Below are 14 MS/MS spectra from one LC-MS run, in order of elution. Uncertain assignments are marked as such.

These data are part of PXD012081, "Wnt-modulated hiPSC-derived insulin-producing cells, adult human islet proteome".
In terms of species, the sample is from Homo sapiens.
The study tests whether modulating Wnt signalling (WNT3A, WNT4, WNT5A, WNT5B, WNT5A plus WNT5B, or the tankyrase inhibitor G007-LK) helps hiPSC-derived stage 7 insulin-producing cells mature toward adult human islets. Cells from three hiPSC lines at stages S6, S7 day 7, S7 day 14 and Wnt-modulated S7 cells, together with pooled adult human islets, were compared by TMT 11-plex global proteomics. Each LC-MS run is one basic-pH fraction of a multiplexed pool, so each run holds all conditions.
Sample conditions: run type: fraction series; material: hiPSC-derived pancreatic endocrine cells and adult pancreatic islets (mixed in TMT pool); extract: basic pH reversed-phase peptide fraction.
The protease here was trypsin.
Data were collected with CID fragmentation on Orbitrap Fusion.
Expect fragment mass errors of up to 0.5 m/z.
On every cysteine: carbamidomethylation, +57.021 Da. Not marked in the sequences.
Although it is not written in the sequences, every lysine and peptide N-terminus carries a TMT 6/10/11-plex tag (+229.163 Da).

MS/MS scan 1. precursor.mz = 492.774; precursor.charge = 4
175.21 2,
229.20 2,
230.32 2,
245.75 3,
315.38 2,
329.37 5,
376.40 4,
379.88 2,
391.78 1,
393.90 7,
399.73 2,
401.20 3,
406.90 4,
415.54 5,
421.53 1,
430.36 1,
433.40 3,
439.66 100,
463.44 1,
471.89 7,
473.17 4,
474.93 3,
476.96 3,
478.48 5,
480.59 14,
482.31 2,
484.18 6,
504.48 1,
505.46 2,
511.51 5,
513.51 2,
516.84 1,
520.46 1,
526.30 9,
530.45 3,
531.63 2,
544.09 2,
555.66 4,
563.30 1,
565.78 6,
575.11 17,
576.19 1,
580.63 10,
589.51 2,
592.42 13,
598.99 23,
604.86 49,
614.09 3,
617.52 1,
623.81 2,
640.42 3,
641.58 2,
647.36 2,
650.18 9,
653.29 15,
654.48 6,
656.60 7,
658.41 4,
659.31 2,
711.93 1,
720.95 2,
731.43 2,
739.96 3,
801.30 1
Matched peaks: 175.21 is y1, 653.29 is y5, 720.95 is y10 2+, 658.41 is b8 2+, 439.66 is b8 3+, 739.96 is b9 2+, 526.30 is b10 3+, 575.11 is b11 3+, 598.99 is b12 3+, 650.18 is b8-NH3 2+, 654.48 is y5 isotope
Hits:
1) RAAEEGKDYPFAR, probability 99%
Matched intensity: 46%
Bonds covered: 6 of 12

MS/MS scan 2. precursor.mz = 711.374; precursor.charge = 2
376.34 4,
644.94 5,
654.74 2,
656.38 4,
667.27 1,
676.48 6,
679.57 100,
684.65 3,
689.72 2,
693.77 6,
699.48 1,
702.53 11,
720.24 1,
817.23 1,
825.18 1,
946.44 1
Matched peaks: 376.34 is y1, 720.24 is b4
Hits:
1) M(ox)VEDYYK, probability 90%
Matched intensity: 3%
Bonds covered: 2 of 6

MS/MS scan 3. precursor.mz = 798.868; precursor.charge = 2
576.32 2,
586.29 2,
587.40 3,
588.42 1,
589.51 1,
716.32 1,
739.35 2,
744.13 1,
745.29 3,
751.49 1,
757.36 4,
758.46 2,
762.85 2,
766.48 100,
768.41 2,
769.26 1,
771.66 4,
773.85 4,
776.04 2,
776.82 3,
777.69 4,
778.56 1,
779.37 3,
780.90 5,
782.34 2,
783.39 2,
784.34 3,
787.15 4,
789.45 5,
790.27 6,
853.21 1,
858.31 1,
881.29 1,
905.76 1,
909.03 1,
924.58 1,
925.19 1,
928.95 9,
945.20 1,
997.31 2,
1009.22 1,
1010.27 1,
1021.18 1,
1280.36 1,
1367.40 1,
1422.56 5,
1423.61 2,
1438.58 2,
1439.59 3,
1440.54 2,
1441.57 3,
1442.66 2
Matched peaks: 739.35 is b4, 1422.56 is b10, 1423.61 is b10 isotope
Hits:
1) SMQYNGSYFDR, probability 90%
Matched intensity: 4%
Bonds covered: 2 of 10

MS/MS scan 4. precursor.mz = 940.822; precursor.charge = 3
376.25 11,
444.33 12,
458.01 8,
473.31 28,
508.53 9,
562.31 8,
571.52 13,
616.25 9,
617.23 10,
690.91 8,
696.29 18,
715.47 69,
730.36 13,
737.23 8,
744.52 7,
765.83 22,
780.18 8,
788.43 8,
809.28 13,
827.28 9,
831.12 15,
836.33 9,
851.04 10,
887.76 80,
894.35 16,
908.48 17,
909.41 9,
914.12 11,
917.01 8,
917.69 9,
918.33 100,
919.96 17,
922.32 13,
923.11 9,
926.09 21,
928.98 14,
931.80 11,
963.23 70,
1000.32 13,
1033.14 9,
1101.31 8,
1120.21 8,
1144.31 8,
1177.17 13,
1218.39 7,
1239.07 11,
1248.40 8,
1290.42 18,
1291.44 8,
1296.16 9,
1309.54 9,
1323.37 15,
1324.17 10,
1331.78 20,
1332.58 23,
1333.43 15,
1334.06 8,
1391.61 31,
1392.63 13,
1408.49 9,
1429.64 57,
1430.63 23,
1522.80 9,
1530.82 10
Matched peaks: 887.76 is y5, 444.33 is y5 2+, 1000.32 is y6, 1218.39 is y8, 1332.58 is y9, 1429.64 is y10, 715.47 is y10 2+, 1530.82 is y11, 765.83 is y11 2+, 851.04 is y13 2+, 894.35 is y14 2+, 1239.07 is y21 2+, 616.25 is b4, 730.36 is b5, 831.12 is b6, 1120.21 is b9, 1290.42 is b11, 1391.61 is b12, 696.29 is b12 2+, 744.52 is b13 2+, 836.33 is b15-H2O 2+, 1291.44 is b11 isotope, 1333.43 is y9 isotope, 1392.63 is b12 isotope, 1430.63 is y10 isotope
Hits:
1) NSANNTTTSGLTPNSMIPEKER, probability 99%
Matched intensity: 47%
Bonds covered: 12 of 21

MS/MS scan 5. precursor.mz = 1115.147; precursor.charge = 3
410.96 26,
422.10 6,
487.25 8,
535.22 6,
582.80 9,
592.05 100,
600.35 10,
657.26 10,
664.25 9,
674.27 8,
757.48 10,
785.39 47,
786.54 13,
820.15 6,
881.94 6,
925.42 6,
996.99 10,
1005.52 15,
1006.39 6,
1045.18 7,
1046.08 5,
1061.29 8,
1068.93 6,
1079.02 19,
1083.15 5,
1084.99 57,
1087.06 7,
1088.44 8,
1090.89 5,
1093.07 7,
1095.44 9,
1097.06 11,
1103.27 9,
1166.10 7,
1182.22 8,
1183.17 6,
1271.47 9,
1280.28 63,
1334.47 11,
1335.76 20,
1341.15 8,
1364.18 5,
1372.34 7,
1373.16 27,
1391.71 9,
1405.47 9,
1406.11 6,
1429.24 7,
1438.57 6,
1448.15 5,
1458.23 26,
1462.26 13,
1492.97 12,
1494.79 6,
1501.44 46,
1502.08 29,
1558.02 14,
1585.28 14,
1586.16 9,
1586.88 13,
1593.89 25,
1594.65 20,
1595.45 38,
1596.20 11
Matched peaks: 422.10 is y3, 535.22 is y4, 664.25 is y5, 820.15 is y6, 410.96 is y6 2+, 1095.44 is y8, 1182.22 is y9, 592.05 is y9 2+, 881.94 is y15 2+, 925.42 is y16 2+, 1005.52 is y17 2+, 1280.28 is y21 2+, 1372.34 is y23 2+, 1429.24 is y24 2+, 1501.44 is y26 2+, 487.25 is b3, 600.35 is b4, 657.26 is b5, 785.39 is b6, 1334.47 is b10, 1494.79 is b11, 1405.47 is b23 2+, 1585.28 is b26 2+, 1438.57 is y12-NH3, 757.48 is a6, 786.54 is b6 isotope, 1183.17 is y9 isotope
Hits:
1) LSGLGQPYCECSSGYTGDSCDREISCR, probability 99%
Matched intensity: 49%
Bonds covered: 15 of 26

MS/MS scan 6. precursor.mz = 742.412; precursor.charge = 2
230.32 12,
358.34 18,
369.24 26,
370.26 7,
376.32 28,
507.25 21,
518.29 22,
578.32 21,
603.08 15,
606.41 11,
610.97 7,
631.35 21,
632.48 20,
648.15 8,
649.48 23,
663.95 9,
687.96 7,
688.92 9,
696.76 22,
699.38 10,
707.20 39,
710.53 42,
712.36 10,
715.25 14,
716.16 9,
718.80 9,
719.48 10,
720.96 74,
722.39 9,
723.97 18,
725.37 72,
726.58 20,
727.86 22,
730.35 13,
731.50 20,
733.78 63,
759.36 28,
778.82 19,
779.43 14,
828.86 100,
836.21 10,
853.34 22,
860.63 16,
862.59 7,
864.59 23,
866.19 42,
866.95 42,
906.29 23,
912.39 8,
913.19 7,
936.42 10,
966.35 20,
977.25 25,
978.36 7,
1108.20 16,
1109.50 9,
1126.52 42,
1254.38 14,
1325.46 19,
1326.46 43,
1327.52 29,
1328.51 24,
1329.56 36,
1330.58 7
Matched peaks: 376.32 is y1, 507.25 is y2, 578.32 is y3, 725.37 is y4, 853.34 is y5, 966.35 is y6, 1126.52 is y7, 518.29 is b2, 631.35 is b3, 759.36 is b4, 906.29 is b5, 1109.50 is y7-NH3, 358.34 is b1 or y1-H2O, 733.78 is precursor-H2O 2+
Hits:
1) QCLQFAMK, probability 99%
Matched intensity: 29%
Bonds covered: 7 of 7

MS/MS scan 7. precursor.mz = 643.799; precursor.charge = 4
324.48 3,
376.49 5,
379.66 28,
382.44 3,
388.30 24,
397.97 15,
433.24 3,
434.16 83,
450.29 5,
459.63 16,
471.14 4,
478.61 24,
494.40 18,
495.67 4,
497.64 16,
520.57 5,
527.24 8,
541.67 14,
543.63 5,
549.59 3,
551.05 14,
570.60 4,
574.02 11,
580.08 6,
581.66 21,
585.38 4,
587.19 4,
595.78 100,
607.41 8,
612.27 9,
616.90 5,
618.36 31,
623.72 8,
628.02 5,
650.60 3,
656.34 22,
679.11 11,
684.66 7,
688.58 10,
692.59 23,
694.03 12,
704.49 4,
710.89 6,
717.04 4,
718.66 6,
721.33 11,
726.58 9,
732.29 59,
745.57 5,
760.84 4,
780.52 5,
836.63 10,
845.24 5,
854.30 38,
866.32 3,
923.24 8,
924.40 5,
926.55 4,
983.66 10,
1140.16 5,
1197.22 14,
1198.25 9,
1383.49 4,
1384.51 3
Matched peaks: 494.40 is y4, 607.41 is y5, 721.33 is y6, 836.63 is y7, 692.59 is y12 2+, 854.30 is y14 2+, 376.49 is b6 2+, 434.16 is b7 2+, 527.24 is b8 2+, 595.78 is b9 2+, 688.58 is b10 2+, 459.63 is b10 3+, 717.04 is b11 2+, 478.61 is b11 3+, 745.57 is b12 2+, 497.64 is b12 3+, 551.05 is b13 3+, 926.55 is b15 2+, 618.36 is b15 3+, 983.66 is b16 2+, 656.34 is b16 3+, 694.03 is b17 3+, 732.29 is b18 3+, 704.49 is y6-NH3
Hits:
1) RGPGGPDWHWGGCSDNIDFGR, probability 99%
Matched intensity: 64%
Bonds covered: 13 of 20

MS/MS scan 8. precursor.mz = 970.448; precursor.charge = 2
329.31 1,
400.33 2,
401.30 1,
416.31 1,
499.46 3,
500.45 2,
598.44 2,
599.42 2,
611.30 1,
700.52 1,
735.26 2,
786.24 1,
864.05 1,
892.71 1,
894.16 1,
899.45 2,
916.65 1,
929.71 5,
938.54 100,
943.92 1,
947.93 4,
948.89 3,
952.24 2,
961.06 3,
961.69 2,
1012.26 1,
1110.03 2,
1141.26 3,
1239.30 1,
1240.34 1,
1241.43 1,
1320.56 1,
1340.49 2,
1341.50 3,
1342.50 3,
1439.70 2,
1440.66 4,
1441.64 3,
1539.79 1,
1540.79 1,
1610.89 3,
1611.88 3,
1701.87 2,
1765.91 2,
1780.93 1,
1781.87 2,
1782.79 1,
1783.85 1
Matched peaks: 1765.91 is b14
Hits:
1) GEAGQNLLEM(ox)MACDR, probability 45%
2) GEAGQNLLEMM(ox)ACDR, probability 45%

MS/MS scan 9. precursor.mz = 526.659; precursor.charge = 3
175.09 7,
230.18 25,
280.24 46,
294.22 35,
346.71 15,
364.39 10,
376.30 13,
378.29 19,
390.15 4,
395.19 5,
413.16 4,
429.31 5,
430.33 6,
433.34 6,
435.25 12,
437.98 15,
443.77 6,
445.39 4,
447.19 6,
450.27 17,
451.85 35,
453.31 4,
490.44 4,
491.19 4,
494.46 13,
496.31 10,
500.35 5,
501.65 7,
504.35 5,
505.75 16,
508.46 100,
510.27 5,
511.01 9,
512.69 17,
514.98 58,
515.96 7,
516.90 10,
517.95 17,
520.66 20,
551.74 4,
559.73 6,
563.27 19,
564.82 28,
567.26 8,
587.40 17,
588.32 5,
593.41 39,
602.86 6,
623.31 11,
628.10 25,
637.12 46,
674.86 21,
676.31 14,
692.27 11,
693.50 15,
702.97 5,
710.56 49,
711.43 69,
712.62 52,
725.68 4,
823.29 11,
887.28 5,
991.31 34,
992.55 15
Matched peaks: 175.09 is y1, 450.27 is y4, 563.27 is y5, 676.31 is y6, 823.29 is y7, 991.31 is y9, 496.31 is y9 2+, 587.40 is b1, 294.22 is b1 2+, 378.29 is b3 2+, 451.85 is b4 2+, 508.46 is b5 2+, 564.82 is b6 2+, 593.41 is b7 2+, 637.12 is b8 2+, 628.10 is b8-H2O 2+, 693.50 is b9-H2O 2+, 520.66 is precursor-H2O 3+, 588.32 is b1 isotope
Hits:
1) KPAFILGSMR, probability 99%
Matched intensity: 44%
Bonds covered: 8 of 9

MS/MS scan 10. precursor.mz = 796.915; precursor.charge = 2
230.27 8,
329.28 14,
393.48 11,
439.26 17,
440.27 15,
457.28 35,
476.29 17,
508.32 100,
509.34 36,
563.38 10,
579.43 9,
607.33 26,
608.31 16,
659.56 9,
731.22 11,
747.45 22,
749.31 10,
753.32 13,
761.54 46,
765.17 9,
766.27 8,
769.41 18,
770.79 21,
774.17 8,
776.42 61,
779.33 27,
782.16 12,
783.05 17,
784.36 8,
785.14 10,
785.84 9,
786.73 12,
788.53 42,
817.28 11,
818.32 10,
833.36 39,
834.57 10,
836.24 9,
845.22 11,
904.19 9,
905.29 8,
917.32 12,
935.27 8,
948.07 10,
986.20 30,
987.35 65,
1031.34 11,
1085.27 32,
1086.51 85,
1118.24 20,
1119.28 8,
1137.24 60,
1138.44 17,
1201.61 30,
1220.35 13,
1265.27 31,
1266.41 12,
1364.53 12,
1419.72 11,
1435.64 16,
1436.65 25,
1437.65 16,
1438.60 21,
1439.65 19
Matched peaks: 776.42 is y6, 1085.27 is y9, 393.48 is b1, 508.32 is b2, 607.33 is b3, 817.28 is b5, 1201.61 is b8-H2O, 579.43 is a3, 509.34 is b2 isotope
Hits:
1) YDVPLSWEQAR, probability 90%
Matched intensity: 23%
Bonds covered: 4 of 10

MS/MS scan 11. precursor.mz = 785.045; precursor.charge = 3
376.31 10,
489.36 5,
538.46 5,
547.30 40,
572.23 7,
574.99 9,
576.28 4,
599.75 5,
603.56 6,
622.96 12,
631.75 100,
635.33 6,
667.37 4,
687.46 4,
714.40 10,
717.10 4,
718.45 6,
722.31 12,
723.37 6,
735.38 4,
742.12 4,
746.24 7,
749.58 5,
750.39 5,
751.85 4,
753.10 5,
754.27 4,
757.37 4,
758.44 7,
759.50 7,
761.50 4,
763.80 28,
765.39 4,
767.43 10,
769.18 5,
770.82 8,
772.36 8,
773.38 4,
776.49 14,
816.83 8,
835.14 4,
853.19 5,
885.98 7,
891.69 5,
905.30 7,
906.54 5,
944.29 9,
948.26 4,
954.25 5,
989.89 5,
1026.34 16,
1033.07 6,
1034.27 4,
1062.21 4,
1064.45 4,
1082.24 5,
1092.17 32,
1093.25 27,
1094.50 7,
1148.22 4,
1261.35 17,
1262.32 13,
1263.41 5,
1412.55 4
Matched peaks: 376.31 is y3, 722.31 is y6, 1092.17 is y9, 576.28 is b3, 776.49 is b5, 905.30 is b6, 574.99 is b8 2+, 1261.35 is b9, 631.75 is b9 2+, 1033.07 is b16 2+, 723.37 is y6 isotope, 1093.25 is y9 isotope, 1262.32 is b9 isotope
Hits:
1) QAM(ox)SLEENLPCISCVSNR, probability 99%
Matched intensity: 43%
Bonds covered: 8 of 17

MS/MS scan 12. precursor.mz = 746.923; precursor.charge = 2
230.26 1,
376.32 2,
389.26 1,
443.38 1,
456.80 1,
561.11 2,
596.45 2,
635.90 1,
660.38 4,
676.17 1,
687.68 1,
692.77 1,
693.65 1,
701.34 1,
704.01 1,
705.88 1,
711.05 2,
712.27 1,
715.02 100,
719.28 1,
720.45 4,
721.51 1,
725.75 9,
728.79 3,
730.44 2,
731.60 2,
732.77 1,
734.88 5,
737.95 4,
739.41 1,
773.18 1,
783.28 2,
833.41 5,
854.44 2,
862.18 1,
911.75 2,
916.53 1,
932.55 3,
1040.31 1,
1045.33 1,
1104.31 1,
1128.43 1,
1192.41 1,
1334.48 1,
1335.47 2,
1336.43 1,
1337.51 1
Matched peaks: 389.26 is y3, 833.41 is y7, 932.55 is y8, 660.38 is b4, 737.95 is precursor-H2O 2+
Hits:
1) AM(ox)IVPAFETLR, probability 90%
Matched intensity: 9%
Bonds covered: 3 of 10

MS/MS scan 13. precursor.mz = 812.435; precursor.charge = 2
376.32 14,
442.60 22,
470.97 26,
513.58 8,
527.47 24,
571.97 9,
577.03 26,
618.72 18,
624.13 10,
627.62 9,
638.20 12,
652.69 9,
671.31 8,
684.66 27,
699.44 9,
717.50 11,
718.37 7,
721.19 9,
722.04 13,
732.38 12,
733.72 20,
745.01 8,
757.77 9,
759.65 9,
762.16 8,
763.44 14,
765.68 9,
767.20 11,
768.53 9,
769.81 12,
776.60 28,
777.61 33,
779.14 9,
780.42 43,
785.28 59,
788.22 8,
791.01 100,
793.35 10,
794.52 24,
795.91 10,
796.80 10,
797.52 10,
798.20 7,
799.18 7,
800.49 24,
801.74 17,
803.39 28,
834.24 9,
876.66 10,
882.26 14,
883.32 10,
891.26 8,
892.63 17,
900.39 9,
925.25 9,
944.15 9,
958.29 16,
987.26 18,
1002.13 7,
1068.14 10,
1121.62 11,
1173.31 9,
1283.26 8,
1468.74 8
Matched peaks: 891.26 is y7, 1121.62 is y9, 834.24 is b5, 803.39 is precursor-H2O 2+
Hits:
1) CLTETPIEYLR, probability 60%

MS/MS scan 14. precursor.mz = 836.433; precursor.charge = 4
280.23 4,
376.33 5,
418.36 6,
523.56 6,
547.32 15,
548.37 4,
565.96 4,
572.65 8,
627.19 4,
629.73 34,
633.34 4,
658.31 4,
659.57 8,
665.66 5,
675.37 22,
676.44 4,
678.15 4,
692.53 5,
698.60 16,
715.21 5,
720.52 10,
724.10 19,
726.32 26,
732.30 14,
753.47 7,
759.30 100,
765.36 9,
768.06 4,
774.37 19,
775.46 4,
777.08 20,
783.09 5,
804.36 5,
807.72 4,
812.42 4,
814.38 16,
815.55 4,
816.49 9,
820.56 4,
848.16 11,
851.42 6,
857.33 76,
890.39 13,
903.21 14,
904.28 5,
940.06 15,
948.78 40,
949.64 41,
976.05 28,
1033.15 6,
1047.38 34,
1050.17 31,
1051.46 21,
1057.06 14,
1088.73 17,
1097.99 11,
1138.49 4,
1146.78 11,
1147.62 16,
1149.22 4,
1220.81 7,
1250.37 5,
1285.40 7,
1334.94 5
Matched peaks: 418.36 is y3, 547.32 is y4, 675.37 is y5, 774.37 is y6, 903.21 is y7, 1050.17 is y8, 724.10 is y12 2+, 572.65 is b6 2+, 629.73 is b7 2+, 678.15 is b8 2+, 726.32 is b9 2+, 777.08 is b10 2+, 857.33 is b11 2+, 948.78 is b13 2+, 1047.38 is b15 2+, 1097.99 is b16 2+, 1220.81 is b18 2+, 1285.40 is b19 2+, 1334.94 is b20 2+, 940.06 is b13-H2O 2+, 1088.73 is b16-H2O 2+, 548.37 is y4 isotope, 676.44 is y5 isotope, 775.46 is y6 isotope, 904.28 is y7 isotope
Hits:
1) VKDINDNPPTCPSPVTVFEVQENER, probability 99%
Matched intensity: 50%
Bonds covered: 15 of 24